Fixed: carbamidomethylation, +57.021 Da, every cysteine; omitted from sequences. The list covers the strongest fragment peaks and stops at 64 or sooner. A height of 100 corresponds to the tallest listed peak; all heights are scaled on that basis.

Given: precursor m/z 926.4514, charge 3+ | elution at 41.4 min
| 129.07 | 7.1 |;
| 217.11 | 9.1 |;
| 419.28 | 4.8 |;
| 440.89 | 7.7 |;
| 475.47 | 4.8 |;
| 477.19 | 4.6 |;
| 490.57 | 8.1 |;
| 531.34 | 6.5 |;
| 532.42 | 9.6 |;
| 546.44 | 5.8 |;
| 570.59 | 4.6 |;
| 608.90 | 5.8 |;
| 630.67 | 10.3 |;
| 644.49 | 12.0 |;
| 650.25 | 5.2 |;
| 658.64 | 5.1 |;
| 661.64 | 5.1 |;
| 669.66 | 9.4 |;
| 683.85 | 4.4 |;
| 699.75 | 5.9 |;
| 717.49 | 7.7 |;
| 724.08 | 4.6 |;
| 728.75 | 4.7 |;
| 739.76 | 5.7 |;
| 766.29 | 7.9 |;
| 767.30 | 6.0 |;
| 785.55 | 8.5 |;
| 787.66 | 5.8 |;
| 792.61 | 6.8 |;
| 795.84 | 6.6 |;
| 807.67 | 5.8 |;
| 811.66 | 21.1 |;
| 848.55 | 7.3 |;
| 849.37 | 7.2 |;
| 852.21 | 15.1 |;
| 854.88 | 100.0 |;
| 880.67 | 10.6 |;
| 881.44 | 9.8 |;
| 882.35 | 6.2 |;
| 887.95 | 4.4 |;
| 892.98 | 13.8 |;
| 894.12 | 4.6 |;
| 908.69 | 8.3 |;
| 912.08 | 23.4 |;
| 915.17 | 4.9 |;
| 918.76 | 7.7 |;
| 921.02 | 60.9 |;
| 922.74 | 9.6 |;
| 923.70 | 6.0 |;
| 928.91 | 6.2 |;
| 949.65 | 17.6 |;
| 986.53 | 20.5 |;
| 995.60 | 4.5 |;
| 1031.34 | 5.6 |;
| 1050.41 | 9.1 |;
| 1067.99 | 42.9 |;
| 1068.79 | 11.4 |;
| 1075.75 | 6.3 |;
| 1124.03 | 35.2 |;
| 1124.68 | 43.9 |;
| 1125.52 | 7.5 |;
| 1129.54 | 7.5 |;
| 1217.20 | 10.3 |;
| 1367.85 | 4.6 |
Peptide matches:
1. TDEGKIYQRPFGGMTTDYGKGTAQR: fairly high, 90%
Chemical formula: C119H185N35O40S
Precursor mass error: +3.1 ppm
Share of listed intensity explained: 38%
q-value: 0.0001
Measured neutral mass: 2776.332 Da
Peak identities:
- 475.47: y4
- 532.42: y5 +G
- 717.49: y7 +GK
- 880.67: y8 +Y
- 440.89: y8^2
- 995.60: y9 +D
- 1067.99: y19^2
- 811.66: y22^3 +GKI
- 854.88: y23^3 +E
- 892.98: y24^3 +D
- 217.11: b2 +TD
- 531.34: b5 +EGK
- 644.49: b6 +I
- 807.67: b7 +Y
- 546.44: b9^2 +QR
- 949.65: b17^2
- 1031.34: b18^2 +Y
- 1367.85: y13-H2O

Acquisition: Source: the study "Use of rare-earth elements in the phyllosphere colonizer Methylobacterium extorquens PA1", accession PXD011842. The sample is from Methylorubrum extorquens PA1. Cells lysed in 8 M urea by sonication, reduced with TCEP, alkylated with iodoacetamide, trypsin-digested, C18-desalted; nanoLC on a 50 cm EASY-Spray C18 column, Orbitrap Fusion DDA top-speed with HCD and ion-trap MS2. Digested with trypsin. Mass spectrometer Orbitrap Fusion, fragmentation HCD. Fragment m/z values are accurate only to about 0.5.